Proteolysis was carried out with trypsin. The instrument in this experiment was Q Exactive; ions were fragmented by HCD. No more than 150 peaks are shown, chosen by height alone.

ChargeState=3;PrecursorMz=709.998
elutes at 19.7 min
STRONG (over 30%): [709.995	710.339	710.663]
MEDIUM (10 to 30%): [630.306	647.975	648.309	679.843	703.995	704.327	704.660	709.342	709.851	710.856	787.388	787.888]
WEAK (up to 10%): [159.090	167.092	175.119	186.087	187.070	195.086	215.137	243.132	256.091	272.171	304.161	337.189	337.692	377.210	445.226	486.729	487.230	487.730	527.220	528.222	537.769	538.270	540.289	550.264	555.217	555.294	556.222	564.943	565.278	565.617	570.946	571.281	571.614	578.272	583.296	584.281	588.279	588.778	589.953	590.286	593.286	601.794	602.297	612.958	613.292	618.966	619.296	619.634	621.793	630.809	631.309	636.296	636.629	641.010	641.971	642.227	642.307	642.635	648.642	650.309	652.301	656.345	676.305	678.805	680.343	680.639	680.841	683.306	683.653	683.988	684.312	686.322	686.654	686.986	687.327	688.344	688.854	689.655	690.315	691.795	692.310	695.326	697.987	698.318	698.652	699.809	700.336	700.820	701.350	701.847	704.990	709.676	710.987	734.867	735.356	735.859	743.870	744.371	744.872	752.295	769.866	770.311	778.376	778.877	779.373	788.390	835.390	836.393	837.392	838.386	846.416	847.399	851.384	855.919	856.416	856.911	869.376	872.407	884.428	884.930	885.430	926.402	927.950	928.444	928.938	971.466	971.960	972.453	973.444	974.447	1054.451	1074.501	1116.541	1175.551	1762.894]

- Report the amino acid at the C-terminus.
  The residue is arginine (R).

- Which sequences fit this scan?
  ADSSGHSQVGQGQSEGPRTSR (99%)

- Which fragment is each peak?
  167.092 → int(GH-28)
175.119 → y1
186.087 → int(GQ)
187.070 → b2
195.086 → int(GH)
256.091 → b3-18
337.189 → y6^2+
337.692 → y6^2+ M+1
445.226 → y8^2+
527.220 → a6
528.222 → a6 M+1
537.769 → y10^2+
538.270 → y10^2+ M+1
555.217 → b6
556.222 → b6 M+1
593.286 → y11-17^2+
601.794 → y11^2+
602.297 → y11^2+ M+1
618.966 → y18^3+
619.296 → y18^3+ M+1
619.634 → y18^3+ M+2
621.793 → y12-17^2+
630.306 → y12^2+
630.809 → y12^2+ M+1
631.309 → y12^2+ M+2
647.975 → y19^3+
648.309 → y19^3+ M+1
648.642 → y19^3+ M+2
656.345 → y6-17
679.843 → y13^2+
680.343 → y13^2+ M+1
680.841 → y13^2+ M+2
686.322 → y20^3+
686.654 → y20^3+ M+1
686.986 → y20^3+ M+2
687.327 → y20^3+ M+3
703.995 → p-18^3+
704.327 → p-18^3+ M+1
704.660 → p-18^3+ M+2
704.990 → p-18^3+ M+3
709.995 → p^3+
734.867 → y14-18^2+
735.356 → y14-17^2+
735.859 → y14-17^2+ M+1
743.870 → y14^2+
744.371 → y14^2+ M+1
744.872 → y14^2+ M+2
752.295 → b8-18
770.311 → b8
778.376 → y15-18^2+
778.877 → y15-18^2+ M+1
779.373 → y15-18^2+ M+2
787.388 → y15^2+
787.888 → y15^2+ M+1
788.390 → y15^2+ M+2
847.399 → y16-17^2+
855.919 → y16^2+
856.416 → y16^2+ M+1
856.911 → y16^2+ M+2
869.376 → b9
872.407 → y8-17
884.428 → y17^2+
884.930 → y17^2+ M+1
885.430 → y17^2+ M+2
926.402 → b10
927.950 → y18^2+
928.444 → y18^2+ M+1
928.938 → y18^2+ M+2
971.466 → y19^2+
971.960 → y19^2+ M+1
972.453 → y19^2+ M+2
1054.451 → b11